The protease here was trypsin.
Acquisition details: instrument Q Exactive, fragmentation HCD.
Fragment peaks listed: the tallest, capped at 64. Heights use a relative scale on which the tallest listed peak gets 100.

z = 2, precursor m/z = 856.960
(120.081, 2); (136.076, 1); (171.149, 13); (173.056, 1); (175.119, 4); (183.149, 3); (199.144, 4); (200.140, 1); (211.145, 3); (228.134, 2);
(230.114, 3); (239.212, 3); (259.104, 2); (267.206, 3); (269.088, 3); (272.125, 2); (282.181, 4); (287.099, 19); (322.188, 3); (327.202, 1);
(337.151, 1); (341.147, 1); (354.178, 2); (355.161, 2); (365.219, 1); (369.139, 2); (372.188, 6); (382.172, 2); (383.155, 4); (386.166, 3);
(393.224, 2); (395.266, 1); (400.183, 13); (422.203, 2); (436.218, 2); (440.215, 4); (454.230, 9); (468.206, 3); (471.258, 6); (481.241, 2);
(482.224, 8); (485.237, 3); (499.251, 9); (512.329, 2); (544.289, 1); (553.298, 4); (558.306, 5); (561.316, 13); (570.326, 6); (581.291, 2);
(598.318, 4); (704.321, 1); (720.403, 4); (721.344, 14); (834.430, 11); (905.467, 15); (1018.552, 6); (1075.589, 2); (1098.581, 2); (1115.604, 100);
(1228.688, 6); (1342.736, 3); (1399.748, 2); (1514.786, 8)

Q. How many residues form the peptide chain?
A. 16 residues in total.

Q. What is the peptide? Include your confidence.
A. VVN(+0.98)GNLPLALC(+57.02)PAAFR
Est. probability: 99%

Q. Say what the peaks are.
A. immonium F (120.081), a2 (171.149), internal-N(+0.98)G (173.056), y1 (175.119), internal-LP-CO (183.149), b2 (199.144), internal-NL-CO (200.140), internal-LP (211.145), internal-NL (228.134), internal-VN(+0.98)G (272.125), internal-PLA (282.181), internal-N(+0.98)GN (287.099), y2 (322.188), internal-VN(+0.98)GN (386.166), y3 (393.224), internal-LPLA (395.266), internal-N(+0.98)GNL (400.183), b5-NH3 (468.206), b5 (485.237), y5-NH3 (544.289), y10²⁺ (558.306), y5 (561.316), a6 (570.326), b6-NH3 (581.291), b6 (598.318), y6-NH3 (704.321), y6 (721.344), y7 (834.430), y8 (905.467), y9 (1018.552), y10-NH3 (1098.581), y10 (1115.604), y11 (1228.688), y12 (1342.736), y13 (1399.748), y14 (1514.786)

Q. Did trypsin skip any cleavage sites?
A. No missed sites.

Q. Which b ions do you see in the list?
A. b2, b5 and b6.

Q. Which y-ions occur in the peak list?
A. y1, y2, y3, y5, y6, y7, y8, y9, y10, y11, y12, y13 and y14.

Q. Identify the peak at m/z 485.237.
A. That peak, m/z 485.237, is b5: the first 5 residues (VVNGN), charge 1+.